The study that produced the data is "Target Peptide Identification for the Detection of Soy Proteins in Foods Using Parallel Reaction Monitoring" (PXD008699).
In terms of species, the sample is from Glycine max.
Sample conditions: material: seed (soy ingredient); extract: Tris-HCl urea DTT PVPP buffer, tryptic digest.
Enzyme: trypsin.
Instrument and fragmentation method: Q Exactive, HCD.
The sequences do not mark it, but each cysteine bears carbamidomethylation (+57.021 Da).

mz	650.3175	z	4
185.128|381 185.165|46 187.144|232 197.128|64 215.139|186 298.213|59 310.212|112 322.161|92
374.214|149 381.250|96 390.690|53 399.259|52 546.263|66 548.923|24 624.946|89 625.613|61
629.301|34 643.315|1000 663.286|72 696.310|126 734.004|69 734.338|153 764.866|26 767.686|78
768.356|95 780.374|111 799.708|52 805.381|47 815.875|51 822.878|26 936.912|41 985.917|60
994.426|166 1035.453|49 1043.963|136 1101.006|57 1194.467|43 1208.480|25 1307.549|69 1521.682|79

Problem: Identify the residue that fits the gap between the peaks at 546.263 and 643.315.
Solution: The peaks are 97.052 apart, matching proline (P) with residue mass 97.053.

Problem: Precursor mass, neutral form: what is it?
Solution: 2597.241 Da [(m/z − 1.00728) × 4].

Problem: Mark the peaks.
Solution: y6 643.315, b2 185.128, int LT-CO 187.144, int LT 215.139, y17++ 994.426, y19+++ iso1 734.338, y3 374.214, y18++ 1043.963, y18+++ 696.310, y7 780.374, b4-H2O 381.250, y6++ 322.161, y16+++ 624.946, y20+++ 767.686, y17+++ 663.286, y19+++ 734.004, y5 546.263, int LT-H2O 197.128, y17-NH3++ 985.917, b3 298.213, y7++ 390.690, b4 399.259, y18-NH3++ 1035.453, y21+++ 805.381, y16++ 936.912, y11++ 629.301, y13++ 764.866

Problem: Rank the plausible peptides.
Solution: AILTLVN[Deamidated]NDDRDSYNLHPGDAQR, probability 90%

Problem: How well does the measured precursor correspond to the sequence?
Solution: The theoretical m/z is 650.3190, which gives an error of -2.3 ppm.

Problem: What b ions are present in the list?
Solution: b2, b3 and b4.

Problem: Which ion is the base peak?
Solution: The ion y6 gives the peak at m/z 643.315; it corresponds to the last 6 residues (PGDAQR), charge 1+.

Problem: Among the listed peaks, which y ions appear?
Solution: y3, y5, y6, y7, y11, y13, y16, y17, y18, y19, y20 and y21.